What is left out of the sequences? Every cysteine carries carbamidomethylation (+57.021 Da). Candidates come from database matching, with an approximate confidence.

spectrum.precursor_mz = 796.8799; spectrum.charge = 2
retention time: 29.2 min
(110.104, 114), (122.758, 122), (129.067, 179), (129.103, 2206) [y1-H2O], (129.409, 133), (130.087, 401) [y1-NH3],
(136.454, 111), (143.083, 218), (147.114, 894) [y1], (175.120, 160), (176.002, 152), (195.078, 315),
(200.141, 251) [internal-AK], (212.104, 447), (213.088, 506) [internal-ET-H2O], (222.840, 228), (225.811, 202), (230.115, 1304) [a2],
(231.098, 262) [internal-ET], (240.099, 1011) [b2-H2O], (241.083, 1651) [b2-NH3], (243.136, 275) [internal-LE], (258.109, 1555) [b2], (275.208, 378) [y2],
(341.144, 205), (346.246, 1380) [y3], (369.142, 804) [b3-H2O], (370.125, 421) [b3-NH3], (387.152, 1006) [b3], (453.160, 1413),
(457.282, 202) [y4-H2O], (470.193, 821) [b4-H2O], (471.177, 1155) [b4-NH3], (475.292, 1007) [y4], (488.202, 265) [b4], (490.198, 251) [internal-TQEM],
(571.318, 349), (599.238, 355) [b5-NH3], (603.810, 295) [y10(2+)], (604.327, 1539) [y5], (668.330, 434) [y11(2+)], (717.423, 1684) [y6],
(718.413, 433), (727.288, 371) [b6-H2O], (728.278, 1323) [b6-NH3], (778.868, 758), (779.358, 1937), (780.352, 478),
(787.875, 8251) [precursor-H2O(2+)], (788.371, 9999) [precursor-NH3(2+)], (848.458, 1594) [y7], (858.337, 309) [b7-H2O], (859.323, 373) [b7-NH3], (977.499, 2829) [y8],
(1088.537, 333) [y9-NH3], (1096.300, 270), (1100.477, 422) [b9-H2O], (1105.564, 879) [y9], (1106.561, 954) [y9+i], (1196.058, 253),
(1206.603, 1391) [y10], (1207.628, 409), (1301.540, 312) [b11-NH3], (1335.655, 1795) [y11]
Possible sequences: {"QEETQEMLEEAKK": 0.99}
Modifications: none
Elemental formula: C65H109N17O27S
Calculated mass: 1591.7400 Da
Precursor error: +3.3 ppm
Share of listed intensity explained: 86%
From protein: Prefoldin subunit 4 (PFDN4, Q9NQP4)
Residues: 80-92
Precursor neutral mass: 1591.745 Da

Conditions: Sample species: Homo sapiens. Peptides were fragmented with HCD.